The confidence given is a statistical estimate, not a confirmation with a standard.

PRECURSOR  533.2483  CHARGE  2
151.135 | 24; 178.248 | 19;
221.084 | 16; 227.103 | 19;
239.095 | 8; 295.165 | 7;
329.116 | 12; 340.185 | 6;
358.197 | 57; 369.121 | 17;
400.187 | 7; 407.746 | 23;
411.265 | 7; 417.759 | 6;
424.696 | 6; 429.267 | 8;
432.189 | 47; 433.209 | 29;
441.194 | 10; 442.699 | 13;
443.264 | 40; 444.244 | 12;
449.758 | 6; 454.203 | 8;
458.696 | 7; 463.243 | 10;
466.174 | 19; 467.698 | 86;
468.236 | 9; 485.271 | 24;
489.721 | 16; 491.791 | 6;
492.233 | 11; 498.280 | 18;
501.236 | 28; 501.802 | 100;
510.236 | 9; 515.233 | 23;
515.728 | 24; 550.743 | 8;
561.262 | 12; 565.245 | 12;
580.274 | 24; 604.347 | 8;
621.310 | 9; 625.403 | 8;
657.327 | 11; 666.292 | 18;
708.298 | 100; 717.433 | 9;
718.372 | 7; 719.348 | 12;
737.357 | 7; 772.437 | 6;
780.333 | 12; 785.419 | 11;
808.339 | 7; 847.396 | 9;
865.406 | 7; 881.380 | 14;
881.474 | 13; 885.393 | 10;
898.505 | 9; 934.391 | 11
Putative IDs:
1) TRSSEM[Oxidation]PEL [0.95]
Formula: C42H72N12O18S
Error: +1.1 ppm
Bond coverage: 4 of 8
Source protein: Myeloperoxidase (MPO, P05164)
Protein positions: 404-412
Species: Homo sapiens
Measured neutral mass: 1064.482 Da
Order not shown by the fragments: T1-R2, S3-E5, P7-E8
Interpreted peaks:
| m/z | ion |
|---|---|
| 340.185 | y3-H2O |
| 358.197 | y3 |
| 458.696 | b8-H2O^2 |
| 467.698 | b8^2 |
| 561.262 | b5 |
| 708.298 | b6 |
| 808.339 | y7 |
| 934.391 | b8 |
Likely interfering peptide: SPTNTVHM[Oxidation]Y, 2+, precursor 533.24. Ions: y2 329.116, y3 466.174, y4 565.245, y5 666.292, b7 737.357, y6 780.333, y7 881.380

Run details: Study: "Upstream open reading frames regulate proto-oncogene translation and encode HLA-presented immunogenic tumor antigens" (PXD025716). Biological source: Homo sapiens. Sample details: material: CD34-enriched hematopoietic progenitor cells from mobilized blood; clinical group: benign (no hematological malignancy); extract: HLA class I peptides (W6/32 immunoaffinity); method: nano-LC-MS/MS, Orbitrap Fusion Lumos, CID, positive. These are peptides measured without any protease digest. Ion dissociation was performed by CID.